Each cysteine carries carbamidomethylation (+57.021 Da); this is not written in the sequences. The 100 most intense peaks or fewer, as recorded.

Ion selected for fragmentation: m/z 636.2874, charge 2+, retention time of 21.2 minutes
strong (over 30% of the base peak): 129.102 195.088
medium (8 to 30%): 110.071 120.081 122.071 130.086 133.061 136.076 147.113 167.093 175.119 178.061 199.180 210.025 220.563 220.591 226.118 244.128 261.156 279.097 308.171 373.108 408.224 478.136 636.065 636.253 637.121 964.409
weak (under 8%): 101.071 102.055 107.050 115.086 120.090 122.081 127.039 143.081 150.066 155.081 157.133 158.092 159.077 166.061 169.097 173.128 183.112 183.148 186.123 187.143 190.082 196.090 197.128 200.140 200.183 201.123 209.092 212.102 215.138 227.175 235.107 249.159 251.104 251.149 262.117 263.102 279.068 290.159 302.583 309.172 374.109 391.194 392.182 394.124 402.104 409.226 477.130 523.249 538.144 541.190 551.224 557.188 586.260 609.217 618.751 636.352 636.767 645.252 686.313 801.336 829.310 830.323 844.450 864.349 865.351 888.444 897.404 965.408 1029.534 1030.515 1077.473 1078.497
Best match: GHLYDYDFNK
Confidence: 99%
Modifications: none
Molecular formula: C59H78N14O18
Explained intensity: 56%
Bonds covered: 8 of 9
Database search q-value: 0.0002
Organism: Plasmodium falciparum
Precursor neutral mass: 1270.560 Da
Fragment matches: imm(H) = 110.07 | imm(F) = 120.08 | y1-H2O+ = 129.10 | y1-NH3+ = 130.09 | imm(Y) = 136.08 | y1+ = 147.11 | a2+ = 167.09 | b2+ = 195.09 | b2+ 13C = 196.09 | int DF-CO = 235.11 | y2-NH3+ = 244.13 | int YD-CO = 251.10 | int HL = 251.15 | y2+ = 261.16 | int FN = 262.12 | int DF = 263.10 | int YD = 279.10 | b3-H2O+ = 290.16 | b3+ = 308.17 | b3+ 13C = 309.17 | y3-NH3+ = 391.19 | int LYD = 392.18 | int DYD = 394.12 | y3+ = 408.22 | y3+ 13C = 409.23 | y4+ = 523.25 | int DYDF = 541.19 | int YDYD = 557.19 | b5+ = 586.26 | y5+ = 686.31 | y6+ = 801.34 | b7+ = 864.35 | b7+ 13C = 865.35 | y7+ = 964.41 | y7+ 13C = 965.41 | y8+ = 1077.47

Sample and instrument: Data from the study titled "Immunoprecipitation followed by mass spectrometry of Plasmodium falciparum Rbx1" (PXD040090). The sample was taken from Plasmodium falciparum 3D7. Recorded for this sample: genotype: episomal PfRbx1-myc expression; treatment: Myc-Trap immunoprecipitation; extract: anti-Myc immunoprecipitate eluate. Enzymatic digestion was performed using trypsin. Spectra were acquired by HCD fragmentation; the instrument was Q Exactive HF.